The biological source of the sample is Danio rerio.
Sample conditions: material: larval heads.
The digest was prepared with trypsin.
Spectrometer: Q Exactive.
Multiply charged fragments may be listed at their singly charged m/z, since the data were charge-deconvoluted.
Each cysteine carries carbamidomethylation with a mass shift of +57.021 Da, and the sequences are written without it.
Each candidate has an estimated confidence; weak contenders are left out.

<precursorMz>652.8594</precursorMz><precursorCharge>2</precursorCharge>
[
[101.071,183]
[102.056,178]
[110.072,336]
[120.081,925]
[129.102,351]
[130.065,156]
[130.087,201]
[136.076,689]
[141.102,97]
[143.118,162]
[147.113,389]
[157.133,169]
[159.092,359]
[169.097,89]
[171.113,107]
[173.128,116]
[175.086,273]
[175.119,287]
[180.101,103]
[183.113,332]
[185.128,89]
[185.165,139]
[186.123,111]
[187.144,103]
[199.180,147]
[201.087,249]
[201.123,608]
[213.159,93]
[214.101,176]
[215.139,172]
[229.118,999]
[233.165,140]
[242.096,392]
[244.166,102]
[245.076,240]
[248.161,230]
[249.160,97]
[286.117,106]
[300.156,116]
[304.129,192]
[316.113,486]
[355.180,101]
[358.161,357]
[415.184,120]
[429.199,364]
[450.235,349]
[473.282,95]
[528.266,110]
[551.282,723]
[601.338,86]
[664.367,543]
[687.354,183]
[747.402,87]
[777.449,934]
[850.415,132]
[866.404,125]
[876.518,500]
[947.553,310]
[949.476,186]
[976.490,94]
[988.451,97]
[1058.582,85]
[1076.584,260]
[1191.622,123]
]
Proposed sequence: LDEAVLLTW(ox)TK 90%
Mods: oxidation on W9; Theoretical neutral mass: 1303.7024 Da; Error: +1.4 ppm; Share of listed intensity explained: 61%; From protein: hexokinase (hk1, Q7ZUM3); Protein's organism: Danio rerio; Observed mass: 1303.704 Da; Order not shown by the fragments: none
Annotation: {"y(1)": 147.113, "y(2)": 248.161, "y(3)": 450.235, "y(4)": 551.282, "y(5)": 664.367, "y(6)": 777.449, "y(7)": 876.518, "y(8)": 947.553, "y(10)": 1191.622, "b(2)": 229.118, "b(3)": 358.161, "b(4)": 429.199, "b(5)": 528.266, "y(1)-H2O": 129.102, "y(1)-NH3": 130.087, "y(9)-H2O": 1058.582, "a(2)": 201.123, "int AV-CO": 143.118, "int AV": 171.113, "int VL-CO": 185.165, "int LT-CO": 187.144, "int EA": 201.087, "int VL": 213.159, "int LT": 215.139, "int DE": 245.076, "int TW(ox)-H2O": 286.117, "int EAV": 300.156, "int TW(ox)": 304.129, "int DEA": 316.113, "int DEAV": 415.184, "imm E": 102.056, "imm W": 159.092}